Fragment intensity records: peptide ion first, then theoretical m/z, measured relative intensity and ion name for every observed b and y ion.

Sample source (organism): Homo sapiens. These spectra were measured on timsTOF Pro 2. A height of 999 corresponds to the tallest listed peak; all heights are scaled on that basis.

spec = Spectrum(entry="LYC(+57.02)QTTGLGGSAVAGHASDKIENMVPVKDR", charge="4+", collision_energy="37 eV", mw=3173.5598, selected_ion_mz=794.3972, m_z=np.array([277.155, 418.241, 437.185, 565.244, 614.362, 666.292, 713.430, 765.901, 844.471, 869.949, 898.460, 923.923, 933.978, 937.445, 983.512, 1019.031, 1087.556, 1091.058, 1119.568, 1176.110, 1204.621, 1255.145, 1308.625, 1328.735, 1601.832]), rel=np.array([386, 204, 462, 310, 999, 325, 76, 212, 174, 204, 379, 151, 280, 189, 356, 166, 182, 189, 553, 371, 159, 174, 166, 182, 386]), ann=["b2", "y3", "b3", "b4", "y5", "b5", "y6", "y13^2+", "y7", "y15^2+", "y16^2+", "b19^2+", "y17^2+", "b8", "y18^2+", "y19^2+", "y9", "y21^2+", "y22^2+", "y23^2+", "y24^2+", "y25^2+", "b13", "y11", "y14"])

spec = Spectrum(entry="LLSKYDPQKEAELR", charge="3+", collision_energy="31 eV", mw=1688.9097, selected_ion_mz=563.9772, m_z=np.array([288.203, 373.214, 485.769, 488.283, 543.283, 605.366, 617.325, 688.862, 720.393, 732.378, 745.420, 788.920, 873.479, 945.504, 970.532, 1248.622]), rel=np.array([67, 999, 999, 338, 243, 520, 466, 432, 500, 310, 317, 196, 432, 67, 88, 243]), ann=["y2", "y6^2+", "y8^2+", "y4", "y9^2+", "b5", "y5", "y11^2+", "b6", "y12^2+", "y6", "y13^2+", "y7", "b8", "y8", "y10"])

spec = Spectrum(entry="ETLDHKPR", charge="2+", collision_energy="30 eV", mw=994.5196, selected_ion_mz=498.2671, m_z=np.array([272.172, 400.267, 537.326, 652.353, 765.437]), rel=np.array([574, 781, 643, 999, 115]), ann=["y2", "y3", "y4", "y5", "y6"])

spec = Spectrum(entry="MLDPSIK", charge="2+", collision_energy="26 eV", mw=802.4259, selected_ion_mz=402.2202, m_z=np.array([260.197, 347.229, 360.159, 444.282, 559.309, 672.393]), rel=np.array([158, 197, 239, 999, 95, 42]), ann=["y2", "y3", "b3", "y4", "y5", "y6"])